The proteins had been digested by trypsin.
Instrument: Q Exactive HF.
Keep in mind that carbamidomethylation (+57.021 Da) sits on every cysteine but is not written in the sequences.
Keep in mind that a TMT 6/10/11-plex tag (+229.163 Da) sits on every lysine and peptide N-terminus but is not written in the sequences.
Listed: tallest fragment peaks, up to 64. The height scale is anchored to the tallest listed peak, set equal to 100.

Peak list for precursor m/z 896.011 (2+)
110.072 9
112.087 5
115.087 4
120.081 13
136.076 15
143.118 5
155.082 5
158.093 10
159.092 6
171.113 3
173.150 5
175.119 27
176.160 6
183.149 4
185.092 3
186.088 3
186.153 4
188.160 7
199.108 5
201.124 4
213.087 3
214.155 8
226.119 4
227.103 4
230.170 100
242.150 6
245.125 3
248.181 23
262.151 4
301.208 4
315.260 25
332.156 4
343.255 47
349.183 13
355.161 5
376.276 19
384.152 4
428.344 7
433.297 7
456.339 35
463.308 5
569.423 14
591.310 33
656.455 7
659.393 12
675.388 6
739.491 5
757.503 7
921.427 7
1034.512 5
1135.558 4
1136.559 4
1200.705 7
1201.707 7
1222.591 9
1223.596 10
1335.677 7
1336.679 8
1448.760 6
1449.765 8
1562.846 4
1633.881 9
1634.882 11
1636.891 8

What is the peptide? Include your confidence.
LLLSTLGSADLESSR (secure)

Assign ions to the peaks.
175.119 (y1); 262.151 (y2); 349.183 (y3); 591.310 (y5); 921.427 (y9); 1034.512 (y10); 1135.558 (y11); 1222.591 (y12); 1335.677 (y13); 1448.760 (y14); 343.255 (b1); 456.339 (b2); 569.423 (b3); 656.455 (b4); 757.503 (b5); 1200.705 (b10); 158.093 (y1-NH3); 245.125 (y2-NH3); 332.156 (y3-NH3); 739.491 (b5-H2O); 315.260 (a1); 428.344 (a2); 143.118 (LG-CO internal); 171.113 (LG internal); 201.124 (LS internal); 112.087 (immonium R-NH3); 230.170 (cleaved tag); 1136.559 (y11 13C); 1201.707 (b10 13C); 1223.596 (y12 13C); 1336.679 (y13 13C); 1449.765 (y14 13C)

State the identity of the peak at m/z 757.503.
m/z 757.503 = b5; the first 5 residues (LLLST), charge 1+.

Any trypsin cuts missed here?
None were missed.

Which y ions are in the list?
y1, y2, y3, y5, y9, y10, y11, y12, y13 and y14.

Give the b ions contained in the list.
b1, b2, b3, b4, b5 and b10.